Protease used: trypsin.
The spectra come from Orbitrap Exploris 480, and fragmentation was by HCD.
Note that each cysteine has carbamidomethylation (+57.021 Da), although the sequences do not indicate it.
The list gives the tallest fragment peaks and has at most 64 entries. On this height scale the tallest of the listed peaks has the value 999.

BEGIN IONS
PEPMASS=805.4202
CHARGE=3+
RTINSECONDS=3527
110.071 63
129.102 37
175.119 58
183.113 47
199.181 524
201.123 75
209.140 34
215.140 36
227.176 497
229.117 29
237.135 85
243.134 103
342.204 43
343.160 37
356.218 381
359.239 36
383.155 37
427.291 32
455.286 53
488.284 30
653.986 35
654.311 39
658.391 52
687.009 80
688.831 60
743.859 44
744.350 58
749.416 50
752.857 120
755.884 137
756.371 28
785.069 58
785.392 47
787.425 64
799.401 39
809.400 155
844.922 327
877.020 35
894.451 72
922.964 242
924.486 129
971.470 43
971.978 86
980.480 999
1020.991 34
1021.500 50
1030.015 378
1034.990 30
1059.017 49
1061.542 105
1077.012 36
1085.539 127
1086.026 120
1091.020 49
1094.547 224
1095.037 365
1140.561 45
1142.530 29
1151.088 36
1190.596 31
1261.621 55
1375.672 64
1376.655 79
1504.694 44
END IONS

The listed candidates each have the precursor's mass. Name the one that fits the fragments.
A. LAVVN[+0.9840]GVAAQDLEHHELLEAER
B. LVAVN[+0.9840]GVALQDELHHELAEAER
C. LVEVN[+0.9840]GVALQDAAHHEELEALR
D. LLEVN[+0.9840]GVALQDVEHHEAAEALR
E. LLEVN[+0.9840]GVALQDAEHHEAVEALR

Answer: E

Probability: 0.99
Fragment matches: {"immonium H": 110.071, "y1": 175.119, "a2": 199.181, "EV-CO internal": 201.123, "LE-CO internal": 215.140, "b2": 227.176, "EV internal": 229.117, "LE internal": 243.134, "LEV internal": 342.204, "N[+0.9840]GVA internal": 343.160, "b3": 356.218, "y3": 359.239, "a4": 427.291, "b4": 455.286, "y4": 488.284, "y6": 658.391, "y19(3+)": 687.009, "y12(2+)": 688.831, "y13-H2O(2+)": 743.859, "y13-NH3(2+)": 744.350, "y13(2+)": 752.857, "y7": 787.425, "precursor-H2O(3+)": 799.401, "y14(2+)": 809.400, "y15(2+)": 844.922, "y16(2+)": 894.451, "y17(2+)": 922.964, "y8": 924.486, "y18-H2O(2+)": 971.470, "y18-NH3(2+)": 971.978, "y18(2+)": 980.480, "y19-H2O(2+)": 1020.991, "y19-NH3(2+)": 1021.500, "y19(2+)": 1030.015, "y9": 1061.542, "y20-H2O(2+)": 1085.539, "y20-NH3(2+)": 1086.026, "y20(2+)": 1094.547, "y21(2+)": 1151.088, "y10": 1190.596, "y11": 1261.621, "y12": 1376.655, "y13": 1504.694}